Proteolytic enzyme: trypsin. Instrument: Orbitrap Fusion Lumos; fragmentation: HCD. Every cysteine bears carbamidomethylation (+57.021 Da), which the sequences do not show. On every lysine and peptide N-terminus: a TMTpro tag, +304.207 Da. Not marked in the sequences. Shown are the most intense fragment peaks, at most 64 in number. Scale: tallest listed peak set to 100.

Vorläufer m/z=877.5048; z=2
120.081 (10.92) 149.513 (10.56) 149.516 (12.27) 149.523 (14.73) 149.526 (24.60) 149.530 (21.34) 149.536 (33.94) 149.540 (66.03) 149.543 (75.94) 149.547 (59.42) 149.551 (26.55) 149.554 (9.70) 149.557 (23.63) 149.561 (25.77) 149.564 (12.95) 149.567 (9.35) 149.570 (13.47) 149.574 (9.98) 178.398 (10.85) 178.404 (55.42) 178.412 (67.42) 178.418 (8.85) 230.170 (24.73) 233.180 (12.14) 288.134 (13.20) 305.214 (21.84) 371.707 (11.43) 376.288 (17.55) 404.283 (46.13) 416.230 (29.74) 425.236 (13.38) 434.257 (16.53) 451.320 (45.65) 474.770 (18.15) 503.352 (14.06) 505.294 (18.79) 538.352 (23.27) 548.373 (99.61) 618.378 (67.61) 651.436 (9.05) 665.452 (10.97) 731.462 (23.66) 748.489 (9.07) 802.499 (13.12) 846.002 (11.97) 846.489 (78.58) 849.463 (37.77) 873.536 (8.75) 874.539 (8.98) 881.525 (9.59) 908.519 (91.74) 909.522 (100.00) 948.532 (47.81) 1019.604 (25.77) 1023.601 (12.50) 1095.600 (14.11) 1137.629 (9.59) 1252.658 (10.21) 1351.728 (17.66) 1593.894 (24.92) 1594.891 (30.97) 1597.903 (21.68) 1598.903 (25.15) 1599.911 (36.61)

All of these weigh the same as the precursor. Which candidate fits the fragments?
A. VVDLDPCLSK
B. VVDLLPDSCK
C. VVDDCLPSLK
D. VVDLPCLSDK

Best fit: A
Matched b and y fragment ions: 9 for A, 5 for B, 6 for C and 5 for D.

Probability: 99%
Ions assigned: 451.320 (y1 +K) | 538.352 (y2 +S) | 651.436 (y3 +L) | 908.519 (y5 +PC) | 404.283 (b1 +V) | 503.352 (b2 +V) | 618.378 (b3 +D) | 731.462 (b4 +L) | 846.489 (b5 +D) | 376.288 (a1) | 305.214 (whole tag) | 909.522 (y5+i)